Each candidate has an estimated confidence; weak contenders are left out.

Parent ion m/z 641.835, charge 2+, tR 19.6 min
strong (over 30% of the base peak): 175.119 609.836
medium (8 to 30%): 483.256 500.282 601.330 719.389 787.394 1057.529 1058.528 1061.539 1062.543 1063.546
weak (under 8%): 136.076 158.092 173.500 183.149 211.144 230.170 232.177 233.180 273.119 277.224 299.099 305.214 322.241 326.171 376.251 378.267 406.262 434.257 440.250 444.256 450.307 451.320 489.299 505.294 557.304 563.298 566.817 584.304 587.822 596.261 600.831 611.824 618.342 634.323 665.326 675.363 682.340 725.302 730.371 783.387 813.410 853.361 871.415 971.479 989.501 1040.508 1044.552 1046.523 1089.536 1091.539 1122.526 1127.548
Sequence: (tmtpro)-TM(ox)ETPLDR
ID confidence: 0.99
Competing matches: -
PTMs: a TMTpro tag on the N-terminus and oxidation on M2; Formula: C47[13C]7H92N12[15N]2O19S; Calculated monoisotopic mass: 1281.6559 Da; Share of listed intensity explained: 52%; Backbone bonds with an ion: 5 of 7; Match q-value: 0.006; Species: Rattus norvegicus
Ion assignments:
ion	m/z
y1	175.119
y4	500.282
y5	601.330
y6	730.371
b1	406.262
b3	682.340
b4	783.387
y1-NH3	158.092
y2-NH3	273.119
y4-NH3	483.256
y5-NH3	584.304
y7-CH4SO	813.410
b2-CH4SO	489.299
b3-CH4SO	618.342
b4-CH4SO	719.389
b7-CH4SO	1044.552
a1	378.267
p-CH4SO++	609.836
int PLD	326.171
cleaved tag	305.214

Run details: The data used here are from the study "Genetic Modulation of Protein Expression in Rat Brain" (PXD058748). This sample is of Rattus norvegicus origin. Recorded for this sample: material: whole brain. For digestion, trypsin was used. MS/MS on Orbitrap Fusion, fragmentation by HCD.